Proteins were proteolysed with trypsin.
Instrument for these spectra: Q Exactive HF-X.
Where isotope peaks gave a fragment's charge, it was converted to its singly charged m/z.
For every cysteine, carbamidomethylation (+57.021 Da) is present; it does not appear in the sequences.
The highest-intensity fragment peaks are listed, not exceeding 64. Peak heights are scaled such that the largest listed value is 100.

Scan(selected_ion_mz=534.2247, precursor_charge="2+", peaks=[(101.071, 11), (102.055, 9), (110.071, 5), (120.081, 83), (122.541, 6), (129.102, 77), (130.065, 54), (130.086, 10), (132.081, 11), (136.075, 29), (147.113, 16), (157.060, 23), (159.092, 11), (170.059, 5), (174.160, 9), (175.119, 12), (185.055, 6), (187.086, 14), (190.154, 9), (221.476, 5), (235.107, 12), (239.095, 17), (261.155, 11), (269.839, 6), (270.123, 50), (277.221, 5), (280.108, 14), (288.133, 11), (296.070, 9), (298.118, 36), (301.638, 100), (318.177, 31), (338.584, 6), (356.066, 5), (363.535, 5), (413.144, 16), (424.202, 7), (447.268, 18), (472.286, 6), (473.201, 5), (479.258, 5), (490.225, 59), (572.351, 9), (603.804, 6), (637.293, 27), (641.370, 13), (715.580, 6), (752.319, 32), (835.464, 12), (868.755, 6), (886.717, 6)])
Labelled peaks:
  147.113 y1+ +K
  261.155 y2+ +N
  318.177 y3+ +G
  490.225 y5+ +GD
  637.293 y6+ +F
  752.319 y7+ +D
  129.102 y1-H2O+
  130.086 y1-NH3+
  473.201 y5-NH3+
  298.118 b2-H2O+
  413.144 b3-H2O+
  102.055 a1+
  288.133 a2+
  120.081 immonium F
  159.092 immonium W
Likeliest peptide: EWDFGDGNK
Confidence in the match: confident, 99%
Calculated mass: 1066.4356 Da
Mass error: -0.7 ppm
Explained intensity: 45%
Backbone bonds with an ion: 6 of 8
Neutral mass: 1066.435 Da
Termini: one end was not made by the enzyme